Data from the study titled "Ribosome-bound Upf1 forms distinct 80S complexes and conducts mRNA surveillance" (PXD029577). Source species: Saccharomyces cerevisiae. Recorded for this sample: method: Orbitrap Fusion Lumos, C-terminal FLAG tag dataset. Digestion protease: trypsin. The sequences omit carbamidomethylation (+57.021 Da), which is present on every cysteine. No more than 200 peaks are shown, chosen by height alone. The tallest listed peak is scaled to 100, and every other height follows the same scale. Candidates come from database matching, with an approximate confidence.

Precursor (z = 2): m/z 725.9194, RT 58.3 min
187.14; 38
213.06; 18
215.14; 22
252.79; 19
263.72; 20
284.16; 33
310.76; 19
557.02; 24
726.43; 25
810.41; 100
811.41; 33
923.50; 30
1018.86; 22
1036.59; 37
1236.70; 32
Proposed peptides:
* TLSILIPIYFDR, fairly confident
Mods: none; Error: +0.8 ppm; Explained intensity: 69%; Cleavages seen: 4 of 11; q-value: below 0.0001; Protein: Protein ECM30 (ECM30, Q06673); Species: Saccharomyces cerevisiae; Neutral mass: 1449.824 Da; Stretches of unproven order: T1-L2, S3-I4, P7-R12
Assignments: 187.14 a2, 215.14 b2, 284.16 b3-H2O, 810.41 y6, 811.41 y6 13C, 923.50 y7, 1036.59 y8, 1236.70 y10